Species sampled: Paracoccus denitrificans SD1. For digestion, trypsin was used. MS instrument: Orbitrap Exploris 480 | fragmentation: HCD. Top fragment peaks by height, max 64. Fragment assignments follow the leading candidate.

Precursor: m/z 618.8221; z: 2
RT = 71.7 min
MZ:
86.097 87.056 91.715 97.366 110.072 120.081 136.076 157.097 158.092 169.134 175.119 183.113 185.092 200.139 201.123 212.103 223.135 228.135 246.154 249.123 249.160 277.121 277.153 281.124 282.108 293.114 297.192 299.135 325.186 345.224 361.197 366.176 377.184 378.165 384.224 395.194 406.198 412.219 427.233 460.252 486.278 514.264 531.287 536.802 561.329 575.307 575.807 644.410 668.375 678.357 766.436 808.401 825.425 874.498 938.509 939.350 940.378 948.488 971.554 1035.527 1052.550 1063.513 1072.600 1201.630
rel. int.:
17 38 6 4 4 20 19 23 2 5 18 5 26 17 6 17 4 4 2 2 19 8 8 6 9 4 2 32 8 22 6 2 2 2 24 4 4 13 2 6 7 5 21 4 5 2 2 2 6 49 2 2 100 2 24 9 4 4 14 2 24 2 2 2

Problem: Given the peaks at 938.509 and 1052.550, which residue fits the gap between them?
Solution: The two peaks differ by 114.041; this matches asparagine (N), residue mass 114.043.

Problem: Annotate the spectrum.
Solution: [(175.119, "y1 +R"), (246.154, "y2 +A"), (345.224, "y3 +V"), (460.252, "y4 +D"), (531.287, "y5 +A"), (678.357, "y6 +F"), (825.425, "y7 +F"), (938.509, "y8 +I"), (1052.550, "y9 +N"), (575.307, "y10^2 +P"), (185.092, "b2 +SP"), (299.135, "b3 +N"), (412.219, "b4 +I"), (158.092, "y1-17"), (514.264, "y5-17"), (808.401, "y7-17"), (1035.527, "y9-17"), (281.124, "b3-18"), (282.108, "b3-17"), (395.194, "b4-17"), (157.097, "a2"), (384.224, "a4"), (200.139, "internal-NI-28"), (212.103, "internal-PN"), (228.135, "internal-NI"), (325.186, "internal-PNI"), (86.097, "immonium L/I"), (87.056, "immonium N"), (120.081, "immonium F"), (575.807, "y10^2+i")]

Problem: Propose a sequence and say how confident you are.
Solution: SPNIFFADVAR
ID confidence: 99%
Alternatives: -
Another precursor seems to contribute: LYEVFETPTELDLKR (3+, m/z 618.33): b2 277.153, b3 406.198, y5 644.410, y7 874.498, y8 971.554, y9 1072.600